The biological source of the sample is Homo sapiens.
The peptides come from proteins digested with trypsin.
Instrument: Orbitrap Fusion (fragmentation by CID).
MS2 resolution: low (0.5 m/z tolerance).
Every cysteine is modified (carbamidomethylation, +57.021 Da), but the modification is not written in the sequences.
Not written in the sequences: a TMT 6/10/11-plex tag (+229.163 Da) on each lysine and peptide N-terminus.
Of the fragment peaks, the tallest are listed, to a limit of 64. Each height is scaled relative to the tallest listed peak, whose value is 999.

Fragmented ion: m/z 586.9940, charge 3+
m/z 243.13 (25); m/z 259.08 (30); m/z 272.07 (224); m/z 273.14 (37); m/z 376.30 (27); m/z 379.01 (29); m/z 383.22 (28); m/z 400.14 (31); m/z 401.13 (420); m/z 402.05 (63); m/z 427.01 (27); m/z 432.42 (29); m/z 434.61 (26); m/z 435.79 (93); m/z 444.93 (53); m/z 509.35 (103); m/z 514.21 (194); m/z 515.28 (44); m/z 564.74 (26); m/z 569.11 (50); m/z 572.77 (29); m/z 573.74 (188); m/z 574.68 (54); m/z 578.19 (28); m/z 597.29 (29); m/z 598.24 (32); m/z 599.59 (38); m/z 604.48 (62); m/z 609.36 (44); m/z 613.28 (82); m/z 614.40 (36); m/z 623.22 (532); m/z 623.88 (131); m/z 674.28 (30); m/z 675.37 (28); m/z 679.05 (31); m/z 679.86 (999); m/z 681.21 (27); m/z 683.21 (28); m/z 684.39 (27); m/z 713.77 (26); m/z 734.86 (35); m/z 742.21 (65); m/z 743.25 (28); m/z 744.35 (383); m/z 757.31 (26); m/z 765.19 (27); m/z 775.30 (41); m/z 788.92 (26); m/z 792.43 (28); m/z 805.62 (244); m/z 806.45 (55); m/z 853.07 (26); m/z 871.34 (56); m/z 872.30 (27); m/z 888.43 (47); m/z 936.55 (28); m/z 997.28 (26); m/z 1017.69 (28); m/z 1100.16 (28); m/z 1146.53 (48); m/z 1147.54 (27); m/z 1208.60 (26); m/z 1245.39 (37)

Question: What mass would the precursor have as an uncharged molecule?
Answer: Neutral mass: 1757.960 Da; formula: (m/z − 1.00728) × 3.

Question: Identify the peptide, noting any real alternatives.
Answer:
* TELTTLEEVLEPR | firm

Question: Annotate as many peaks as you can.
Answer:
y2	272.07
y3-H2O	383.22
y3	401.13
y3 isotope	402.05
b6-H2O^2	435.79
b7^2	509.35
y4	514.21
y4 isotope	515.28
b8^2	573.74
y5	613.28
y5 isotope	614.40
b9^2	623.22
b4	674.28
b10^2	679.86
b11^2	744.35
b5-H2O	757.31
b5	775.30
y7	871.34
y7 isotope	872.30
b6	888.43
b8	1146.53
b8 isotope	1147.54

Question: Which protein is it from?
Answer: Protein tweety homolog 1 (TTYH1, Q9H313), residues 153 to 165.

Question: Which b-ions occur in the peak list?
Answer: b4, b5, b6, b7, b8, b9, b10 and b11.